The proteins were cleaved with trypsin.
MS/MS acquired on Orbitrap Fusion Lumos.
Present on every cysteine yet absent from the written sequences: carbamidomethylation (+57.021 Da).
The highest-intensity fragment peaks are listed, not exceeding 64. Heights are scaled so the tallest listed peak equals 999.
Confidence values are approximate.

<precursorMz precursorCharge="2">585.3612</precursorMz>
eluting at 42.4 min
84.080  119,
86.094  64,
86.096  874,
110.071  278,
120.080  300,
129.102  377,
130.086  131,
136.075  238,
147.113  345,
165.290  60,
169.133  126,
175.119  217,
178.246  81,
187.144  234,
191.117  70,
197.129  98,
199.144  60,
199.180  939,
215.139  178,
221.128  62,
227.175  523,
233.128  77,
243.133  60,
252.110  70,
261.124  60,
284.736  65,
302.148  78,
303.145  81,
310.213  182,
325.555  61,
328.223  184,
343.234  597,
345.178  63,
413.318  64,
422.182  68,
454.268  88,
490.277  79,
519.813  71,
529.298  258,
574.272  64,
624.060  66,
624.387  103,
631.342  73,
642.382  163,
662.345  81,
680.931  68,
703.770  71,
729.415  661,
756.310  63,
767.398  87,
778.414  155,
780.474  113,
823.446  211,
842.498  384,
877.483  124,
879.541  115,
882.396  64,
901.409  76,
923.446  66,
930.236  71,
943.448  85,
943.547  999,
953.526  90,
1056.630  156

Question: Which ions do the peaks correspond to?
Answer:
147.113  y1
343.234  y3
529.298  y5
642.382  y6
729.415  y7
842.498  y8
943.547  y9
1056.630  y10
227.175  b2
328.223  b3
129.102  y1-H2O
130.086  y1-NH3
454.268  y4-H2O
519.813  y10-H2O^2
310.213  b3-H2O
199.180  a2
169.133  int(PV-CO)
187.144  int(LT-CO)
197.129  int(PV)
215.139  int(LT)
84.080  imm K-NH3
86.096  imm L/I

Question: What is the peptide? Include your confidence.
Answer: ILTLSLGEPVK (confident, 99%)
Probable second peptide in the scan: KPYLEFVVGVHNILK [z=3] - y5 624.387, b5 631.342, b6 778.414, y7 780.474, b7 877.483, y8 879.541